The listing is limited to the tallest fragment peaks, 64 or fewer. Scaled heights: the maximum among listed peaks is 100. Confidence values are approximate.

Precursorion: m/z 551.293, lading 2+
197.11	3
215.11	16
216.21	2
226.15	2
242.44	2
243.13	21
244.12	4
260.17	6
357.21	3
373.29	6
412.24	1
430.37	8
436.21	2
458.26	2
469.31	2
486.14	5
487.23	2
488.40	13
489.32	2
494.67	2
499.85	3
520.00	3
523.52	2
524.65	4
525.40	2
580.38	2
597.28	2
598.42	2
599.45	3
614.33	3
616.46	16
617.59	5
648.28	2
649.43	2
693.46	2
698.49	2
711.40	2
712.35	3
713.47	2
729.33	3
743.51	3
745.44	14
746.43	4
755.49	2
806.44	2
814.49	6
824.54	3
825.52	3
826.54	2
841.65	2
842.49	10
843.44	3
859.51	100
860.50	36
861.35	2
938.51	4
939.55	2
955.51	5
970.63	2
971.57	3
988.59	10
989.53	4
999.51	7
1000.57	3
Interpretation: LENEQDLLK
Certainty: 99%
PTMs: none
Elemental formula: C47H80N12O18
Monoisotopic mass: 1100.5714 Da
Share of listed intensity explained: 76%
Species: Mesomycoplasma hyopneumoniae
Precursor neutral mass: 1100.571 Da
Residues the ladder does not order: none
Matched peaks:
- y2, 260.17
- y3, 373.29
- y4, 488.40
- y5, 616.46
- y6, 745.44
- y7, 859.51
- y7²⁺, 430.37
- y8, 988.59
- b2, 243.13
- b3, 357.21
- b5, 614.33
- b6, 729.33
- b8, 955.51
- y5-H2O, 598.42
- y5-NH3, 599.45
- y8-NH3, 971.57
- b4-NH3, 469.31
- b6-NH3, 712.35
- b8-NH3, 938.51
- a2, 215.11
- a4, 458.26
- b7 or y7-NH3, 842.49
- y4+i, 489.32
- y5+i, 617.59
- y6+i, 746.43
- y7+i, 860.50
- b8-NH3+i, 939.55
- y8+i, 989.53

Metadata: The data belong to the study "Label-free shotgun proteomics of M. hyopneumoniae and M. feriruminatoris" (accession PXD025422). The study's record names Mesomycoplasma hyopneumoniae 232 and Mycoplasma feriruminatoris. Conditions of this sample: strain: 232; material: cells; medium: Hayflick medium without glucose with 0.5% sodium pyruvate; time: 48 h growth. Proteolysis: trypsin. For these measurements the instrument was LTQ Orbitrap Velos and fragmentation was done by CID. Low-resolution MS/MS; allow 0.5 m/z on fragment masses.